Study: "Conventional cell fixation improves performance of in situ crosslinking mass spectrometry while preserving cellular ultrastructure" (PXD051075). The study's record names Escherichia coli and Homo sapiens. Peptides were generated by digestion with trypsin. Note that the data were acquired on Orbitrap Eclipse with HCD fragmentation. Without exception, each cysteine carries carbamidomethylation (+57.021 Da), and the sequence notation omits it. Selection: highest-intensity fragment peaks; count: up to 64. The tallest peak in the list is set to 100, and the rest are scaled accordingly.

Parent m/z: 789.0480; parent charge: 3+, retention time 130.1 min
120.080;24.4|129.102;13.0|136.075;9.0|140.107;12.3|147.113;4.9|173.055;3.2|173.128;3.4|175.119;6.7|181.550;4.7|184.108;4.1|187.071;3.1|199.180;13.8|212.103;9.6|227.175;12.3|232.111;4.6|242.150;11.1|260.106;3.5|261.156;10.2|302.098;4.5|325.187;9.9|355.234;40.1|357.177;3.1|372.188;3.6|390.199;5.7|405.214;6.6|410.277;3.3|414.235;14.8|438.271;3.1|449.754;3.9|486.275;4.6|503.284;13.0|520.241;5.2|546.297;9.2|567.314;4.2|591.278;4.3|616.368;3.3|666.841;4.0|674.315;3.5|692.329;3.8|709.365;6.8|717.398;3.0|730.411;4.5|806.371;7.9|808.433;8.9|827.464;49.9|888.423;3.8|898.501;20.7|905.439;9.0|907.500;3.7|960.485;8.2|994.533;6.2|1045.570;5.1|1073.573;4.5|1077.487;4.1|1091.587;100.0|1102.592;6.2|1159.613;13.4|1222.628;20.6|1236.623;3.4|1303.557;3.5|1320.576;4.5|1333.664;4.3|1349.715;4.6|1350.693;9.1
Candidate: YGK[+56.0262]DATNVGDEGGFAPNILENK - 85%
Modifications: propionylation on K3
Precursor mass error: -0.5 ppm
Backbone bonds with an ion: 18 of 21
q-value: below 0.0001
Protein: Alpha-enolase (ENO1, P06733)
Protein positions: 200-221
Order not shown by the fragments: Y1-K3, G9-D10
Ion assignments:
120.08: F immonium
129.10: y1-H2O+
136.08: Y immonium
147.11: y1+
261.16: y2+
302.10: internal GDE
325.19: internal PNI
357.18: internal GK[+56.0262]D
372.19: y3-H2O+
390.20: y3+
405.21: b3+
414.24: y7++
438.27: internal PNIL
449.75: y8++
503.28: y4+
520.24: b4+
567.31: internal PNILE
591.28: b5+
616.37: y5+
674.32: b6-H2O+
692.33: b6+
730.41: y6+
806.37: b7+
827.46: y7+
898.50: y8+
905.44: b8+
1045.57: y9+
1077.49: b10+
1102.59: y10+
1159.61: y11+
1303.56: b13-NH3+
1320.58: b13+